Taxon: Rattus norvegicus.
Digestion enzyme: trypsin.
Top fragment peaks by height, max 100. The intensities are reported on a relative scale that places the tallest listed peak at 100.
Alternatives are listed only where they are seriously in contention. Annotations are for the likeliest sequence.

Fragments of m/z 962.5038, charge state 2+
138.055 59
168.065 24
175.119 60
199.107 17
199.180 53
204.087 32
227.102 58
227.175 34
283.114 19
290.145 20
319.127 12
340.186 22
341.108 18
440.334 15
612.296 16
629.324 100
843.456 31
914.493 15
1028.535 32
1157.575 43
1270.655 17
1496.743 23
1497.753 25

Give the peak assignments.
ion	m/z
y1	175.119
y2	290.145
y5	629.324
y7	843.456
y8	914.493
y9	1028.535
y10	1157.575
y11	1270.655
y13	1496.743
b2	227.175
y5-NH3	612.296
a2	199.180
internal-PE-CO	199.107
internal-PE	227.102
internal-PEI	340.186
y13 13C	1497.753

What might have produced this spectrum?
LISNPEIENATIPIEDR, probability 0.99

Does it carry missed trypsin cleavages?
No.

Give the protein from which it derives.
Apolipoprotein N (Apon, A6KSB3), residues 211 to 227.

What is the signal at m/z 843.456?
The peak at m/z 843.456 is the ion y7, which here means the last 7 residues (TIPIEDR), charge 1+.